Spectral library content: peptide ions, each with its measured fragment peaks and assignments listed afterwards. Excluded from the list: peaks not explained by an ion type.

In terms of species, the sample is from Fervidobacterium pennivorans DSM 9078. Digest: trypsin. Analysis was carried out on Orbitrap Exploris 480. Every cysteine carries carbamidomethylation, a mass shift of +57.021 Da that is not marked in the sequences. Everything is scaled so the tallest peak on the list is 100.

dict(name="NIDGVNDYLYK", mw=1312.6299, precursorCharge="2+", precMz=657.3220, moz=[129.10, 130.09, 136.08, 147.11, 200.14, 211.11, 228.13, 249.16, 277.15, 279.10, 292.16, 310.18, 326.14, 343.16, 386.16, 393.14, 400.18, 423.26, 506.22, 586.32, 701.34, 815.40, 914.46, 971.48, 1068.51, 1069.49, 1086.51], relInt=[15, 4, 18, 9, 100, 2, 16, 2, 2, 2, 2, 10, 3, 3, 4, 6, 2, 6, 3, 7, 3, 9, 3, 13, 2, 3, 30], ann=["y1-H2O", "y1-NH3", "imm. Y", "y1", "a2", "b2-NH3", "b2", "internal-YL-CO", "internal-YL", "internal-DY", "y2-H2O", "y2", "b3-NH3", "b3", "internal-DGVN", "internal-NDY", "b4", "y3", "internal-NDYL", "y4", "y5", "y6", "y7", "y8", "y9-H2O", "y9-NH3", "y9"])
Estimated confidence: confident, 99%